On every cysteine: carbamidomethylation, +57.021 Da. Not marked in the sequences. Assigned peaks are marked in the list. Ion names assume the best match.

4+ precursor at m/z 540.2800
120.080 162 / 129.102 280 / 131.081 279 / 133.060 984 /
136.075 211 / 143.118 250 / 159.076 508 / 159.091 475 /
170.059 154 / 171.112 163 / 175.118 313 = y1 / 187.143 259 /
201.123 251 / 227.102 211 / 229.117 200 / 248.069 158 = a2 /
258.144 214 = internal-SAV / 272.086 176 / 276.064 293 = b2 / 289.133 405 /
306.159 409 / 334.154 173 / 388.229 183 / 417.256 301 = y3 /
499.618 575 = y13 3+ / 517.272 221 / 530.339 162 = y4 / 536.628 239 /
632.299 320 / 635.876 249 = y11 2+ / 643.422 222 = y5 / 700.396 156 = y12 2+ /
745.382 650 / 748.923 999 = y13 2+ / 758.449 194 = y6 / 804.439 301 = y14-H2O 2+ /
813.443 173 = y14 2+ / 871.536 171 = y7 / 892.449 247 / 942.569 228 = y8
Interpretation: DCSAVEPEAEKALDLINKR
How sure: high
Alternatives: none found
Chemical formula: C90H152N26O33S; Calculated mass: 2157.0736 Da; Precursor mass error: +8.0 ppm; Intensity explained: 39%; Backbone bonds with an ion: 12 of 18; Protein match: Histidine-rich glycoprotein (HRG, P04196); Protein positions: 23-41; Measured neutral mass: 2157.091 Da; Residues the ladder does not order: D1-C2, S3-V5, A9-K11, N17-K18

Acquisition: Sample origin: Homo sapiens. The sample: material: urine; clinical group: healthy; extract: protein fraction (ultrafiltration retentate, digested); fraction: fraction 6; method: LC-MS/MS, Q Exactive. Method used for fragmentation: HCD.